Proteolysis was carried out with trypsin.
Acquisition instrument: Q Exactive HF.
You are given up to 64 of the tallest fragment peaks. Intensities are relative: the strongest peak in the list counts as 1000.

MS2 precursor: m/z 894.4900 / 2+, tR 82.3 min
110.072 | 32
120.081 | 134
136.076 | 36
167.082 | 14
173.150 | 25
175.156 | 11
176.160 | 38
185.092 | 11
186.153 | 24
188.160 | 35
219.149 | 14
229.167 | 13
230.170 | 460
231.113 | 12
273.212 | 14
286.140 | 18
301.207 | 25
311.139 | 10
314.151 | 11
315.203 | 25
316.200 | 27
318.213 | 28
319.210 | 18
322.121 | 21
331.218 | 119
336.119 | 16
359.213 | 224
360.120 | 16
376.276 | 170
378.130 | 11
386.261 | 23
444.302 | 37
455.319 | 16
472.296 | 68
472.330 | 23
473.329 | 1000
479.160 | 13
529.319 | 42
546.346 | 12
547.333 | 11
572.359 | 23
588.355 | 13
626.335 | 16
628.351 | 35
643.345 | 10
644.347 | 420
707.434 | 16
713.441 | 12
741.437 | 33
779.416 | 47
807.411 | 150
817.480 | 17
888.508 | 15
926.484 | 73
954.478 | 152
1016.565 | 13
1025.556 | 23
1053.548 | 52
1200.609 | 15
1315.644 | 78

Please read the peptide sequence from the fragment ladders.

The precursor m/z of 894.4900 at charge 2+ translates to a neutral mass of 1786.965 Da.

y ladder, read from the C-terminal end, beginning with water plus a proton (19.018):
y1 376.276: +357.258 = K(+229.16)
y2 473.329: +97.053 = P
y3 588.355: +115.026 = D
Whole peptide (MH+) minus the last y ion: 1199.62 = a gap (residues unknown)

b ions read from the N-terminal end; the starting point is a proton (1.007):
b1 359.213: +358.206 = E with the terminal +229.16
b2 472.296: +113.083 = L/I
b3 529.319: +57.023 = G
b4 644.347: +115.028 = D
b5 807.411: +163.064 = Y
b6 954.478: +147.067 = F
b7 1053.548: +99.070 = V
b8 1200.609: +147.061 = F
b9 1315.644: +115.035 = D
From: last b ion; to: whole peptide (MH+ - H2O); difference: 454.32 = a gap that may be K(+229.16) + P (this step gives no order)

matched_peptide = [+229.1629]-ELGDYFVFDPK[+229.1629]; calculated_mass = 1786.955 Da. Caveat: nothing in these steps tells L from I.

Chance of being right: 99%
Fragment matches: y1 376.28 | y2 473.33 | y3 588.36 | b1 359.21 | b2 472.30 | b3 529.32 | b4 644.35 | b5 807.41 | b6 954.48 | b7 1053.55 | b8 1200.61 | b9 1315.64 | y2-H2O 455.32 | b4-H2O 626.34 | a1 331.22 | a2 444.30 | a5 779.42 | a6 926.48 | a7 1025.56 | internal-LGD 286.14 | internal-YF 311.14 | internal-GDY 336.12 | immonium F 120.08 | immonium Y 136.08 | tag ion 230.17